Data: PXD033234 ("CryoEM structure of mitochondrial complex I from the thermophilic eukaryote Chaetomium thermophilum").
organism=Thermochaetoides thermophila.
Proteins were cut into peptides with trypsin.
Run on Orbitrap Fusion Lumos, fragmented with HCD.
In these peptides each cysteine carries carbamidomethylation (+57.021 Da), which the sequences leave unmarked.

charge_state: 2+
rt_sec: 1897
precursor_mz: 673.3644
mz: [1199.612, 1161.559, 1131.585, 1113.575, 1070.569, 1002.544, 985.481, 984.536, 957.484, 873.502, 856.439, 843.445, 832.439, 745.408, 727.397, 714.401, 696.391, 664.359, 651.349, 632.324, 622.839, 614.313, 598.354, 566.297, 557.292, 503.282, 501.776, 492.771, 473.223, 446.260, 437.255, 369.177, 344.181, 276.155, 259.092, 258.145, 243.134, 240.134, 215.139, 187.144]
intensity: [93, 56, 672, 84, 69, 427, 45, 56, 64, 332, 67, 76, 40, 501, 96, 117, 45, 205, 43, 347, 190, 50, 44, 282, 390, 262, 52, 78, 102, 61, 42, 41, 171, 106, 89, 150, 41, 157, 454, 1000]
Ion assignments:
- y2 +EK, 276.155
- y4 +GL, 446.260
- y5 +G, 503.282
- y6 +E, 632.324
- y7 +I, 745.408
- y8 +K, 873.502
- y8++, 437.255
- y9 +E, 1002.544
- y9++, 501.776
- y10 +E, 1131.585
- y10++, 566.297
- y11++ +L, 622.839
- b2 +TL, 215.139
- b3 +E, 344.181
- b4 +E, 473.223
- b6 +KI, 714.401
- b7 +E, 843.445
- b9 +GG, 957.484
- b10 +L, 1070.569
- b11 +E, 1199.612
- y2-H2O, 258.145
- y6-H2O, 614.313
- y7-H2O, 727.397
- y9-H2O, 984.536
- y9-H2O++, 492.771
- y10-H2O, 1113.575
- y10-H2O++, 557.292
- b6-H2O, 696.391
- a2, 187.144
- precursor-H2O++, 664.359
- internal LE, 243.134
- internal EE, 259.092
Proposed peptide: TLEEKIEGGLEK
Confidence: high, 99%
Monoisotopic mass: 1344.7137 Da | Matched intensity: 93% | Protein match: NADH-ubiquinone oxidoreductase-like protein (CTHT_0029890, G0S8H4) | Residues: 169-180 | Protein's organism: Chaetomium thermophilum